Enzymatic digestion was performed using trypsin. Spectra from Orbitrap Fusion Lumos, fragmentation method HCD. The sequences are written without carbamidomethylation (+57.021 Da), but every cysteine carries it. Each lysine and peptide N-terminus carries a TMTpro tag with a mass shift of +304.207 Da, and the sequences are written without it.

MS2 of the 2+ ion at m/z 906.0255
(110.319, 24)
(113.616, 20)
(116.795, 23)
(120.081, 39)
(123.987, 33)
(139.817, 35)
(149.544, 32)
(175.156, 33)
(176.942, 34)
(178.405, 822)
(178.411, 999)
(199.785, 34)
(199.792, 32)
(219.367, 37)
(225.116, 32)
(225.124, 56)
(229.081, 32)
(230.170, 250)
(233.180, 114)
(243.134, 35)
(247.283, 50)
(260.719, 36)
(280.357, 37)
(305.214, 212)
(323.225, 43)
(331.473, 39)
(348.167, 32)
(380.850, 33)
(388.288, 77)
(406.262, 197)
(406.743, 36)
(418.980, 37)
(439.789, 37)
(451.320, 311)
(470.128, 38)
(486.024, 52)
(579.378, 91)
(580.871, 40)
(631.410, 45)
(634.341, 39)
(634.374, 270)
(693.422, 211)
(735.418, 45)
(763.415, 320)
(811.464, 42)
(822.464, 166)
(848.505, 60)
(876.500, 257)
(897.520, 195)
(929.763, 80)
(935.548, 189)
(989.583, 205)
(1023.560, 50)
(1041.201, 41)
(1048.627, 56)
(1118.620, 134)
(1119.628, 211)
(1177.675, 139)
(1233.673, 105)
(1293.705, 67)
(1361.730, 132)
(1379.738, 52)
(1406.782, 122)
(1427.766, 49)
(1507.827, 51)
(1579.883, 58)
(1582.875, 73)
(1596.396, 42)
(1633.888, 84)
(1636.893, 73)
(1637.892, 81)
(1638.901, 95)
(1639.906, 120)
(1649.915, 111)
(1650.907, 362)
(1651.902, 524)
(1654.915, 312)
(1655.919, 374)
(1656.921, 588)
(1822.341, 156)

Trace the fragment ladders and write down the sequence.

Precursor m/z 906.0255, charge 2+, neutral mass 1810.036 Da.

From the C-terminus, the y series, with water plus one proton (19.018) as its origin:
y1 451.320: +432.302 = K(+304.21)
y2 579.378: +128.058 = Q
y3 693.422: +114.044 = N
y4 822.464: +129.042 = E
y5 935.548: +113.084 = L/I
y6 1048.627: +113.079 = L/I
y7 1177.675: +129.048 = E
From: last y ion; to: whole peptide (MH+); difference: 633.37 = a gap of unknown composition

b series, reading in from the N-terminus, initial value a proton (1.007):
b1 406.262: +405.255 = T with the terminal +304.21
b3 634.374: +228.112 = tentatively D + L/I, or E + V, or M + P, order unknown
b4 763.415: +129.041 = E
b5 876.500: +113.085 = L/I
b6 989.583: +113.083 = L/I
b7 1118.620: +129.037 = E
Last b ion to MH+ minus water: 674.41 = a gap of unknown composition

Partial sequence: T[228.112 Da]ELLENQK. L is written for L/I.

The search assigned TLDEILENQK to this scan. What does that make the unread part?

228.112 = LD (calculated 228.111)
Whole peptide: calculated 1810.033 Da, measured 1810.036.

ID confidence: 99%
Peak identities: whole tag = 305.214; b_1 = 406.262; y_1 = 451.320; y_2 = 579.378; b_3 = 634.374; y_3 = 693.422; a_4 = 735.418; b_4 = 763.415; y_4 = 822.464; a_5 = 848.505; b_5 = 876.500; y_5 = 935.548; b_6 = 989.583; y_6 = 1048.627; b_7 = 1118.620; y_7 = 1177.675